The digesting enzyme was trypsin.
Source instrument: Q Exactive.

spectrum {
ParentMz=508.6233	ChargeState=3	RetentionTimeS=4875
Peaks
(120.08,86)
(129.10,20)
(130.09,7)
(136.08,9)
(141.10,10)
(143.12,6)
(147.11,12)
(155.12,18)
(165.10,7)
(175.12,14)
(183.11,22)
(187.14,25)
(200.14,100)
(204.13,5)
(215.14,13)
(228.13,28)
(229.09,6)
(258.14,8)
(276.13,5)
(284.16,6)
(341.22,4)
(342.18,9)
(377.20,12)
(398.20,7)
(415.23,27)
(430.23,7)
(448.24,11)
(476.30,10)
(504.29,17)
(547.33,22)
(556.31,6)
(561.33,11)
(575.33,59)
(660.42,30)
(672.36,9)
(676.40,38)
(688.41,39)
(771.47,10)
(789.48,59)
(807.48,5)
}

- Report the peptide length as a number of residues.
  Number of residues: 13.

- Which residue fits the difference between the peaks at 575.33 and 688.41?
  Gap 113.08: leucine or isoleucine (L/I), residue mass 113.08.

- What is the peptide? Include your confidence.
  RYALALFQLATEK
Probability: 99%

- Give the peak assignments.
  immonium F at 120.08; b5 at 575.33; b6 at 688.41; a6 at 660.42; a5 at 547.33; y1-H2O at 129.10; b4 at 504.29; y1 at 147.11; y3 at 377.20; y5 at 561.33; y4 at 448.24; a4 at 476.30; immonium Y at 136.08; y6-NH3 at 672.36; y2-H2O at 258.14; y4-H2O at 430.23; y1-NH3 at 130.09